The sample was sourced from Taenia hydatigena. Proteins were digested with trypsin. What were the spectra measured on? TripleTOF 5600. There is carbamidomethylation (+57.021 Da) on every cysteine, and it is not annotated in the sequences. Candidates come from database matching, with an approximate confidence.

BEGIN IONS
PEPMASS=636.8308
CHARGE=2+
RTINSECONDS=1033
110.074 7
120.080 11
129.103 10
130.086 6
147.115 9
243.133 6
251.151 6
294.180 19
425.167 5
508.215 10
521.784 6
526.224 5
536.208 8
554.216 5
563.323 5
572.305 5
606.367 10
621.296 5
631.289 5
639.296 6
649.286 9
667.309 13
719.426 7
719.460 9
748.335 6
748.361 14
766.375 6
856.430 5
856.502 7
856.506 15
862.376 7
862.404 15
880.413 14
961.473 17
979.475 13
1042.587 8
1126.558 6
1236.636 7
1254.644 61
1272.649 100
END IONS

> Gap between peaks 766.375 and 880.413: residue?
Gap: 114.038 | Match: asparagine (N) | Residue mass: 114.043

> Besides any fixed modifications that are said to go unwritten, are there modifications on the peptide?
None to report.

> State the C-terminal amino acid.
K, lysine.

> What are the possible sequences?
ETGEHLVNVFK (prob. 99%)

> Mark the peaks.
110.074 H immonium, 120.080 F immonium, 129.103 y1-H2O, 130.086 y1-NH3, 147.115 y1, 251.151 int(HL), 294.180 y2, 521.784 y9²⁺, 526.224 a5, 536.208 b5-H2O, 554.216 b5, 572.305 y10²⁺, 606.367 y5, 649.286 b6-H2O, 667.309 b6, 748.361 b7-H2O, 766.375 b7, 856.502 y7, 862.404 b8-H2O, 880.413 b8, 961.473 b9-H2O, 979.475 b9, 1042.587 y9, 1126.558 b10, 1272.649 precursor

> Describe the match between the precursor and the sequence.
With a calculated m/z of 636.8328, the error comes to -3.1 ppm.

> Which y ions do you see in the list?
y1, y2, y5, y7, y9 and y10.

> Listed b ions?
b5, b6, b7, b8, b9 and b10.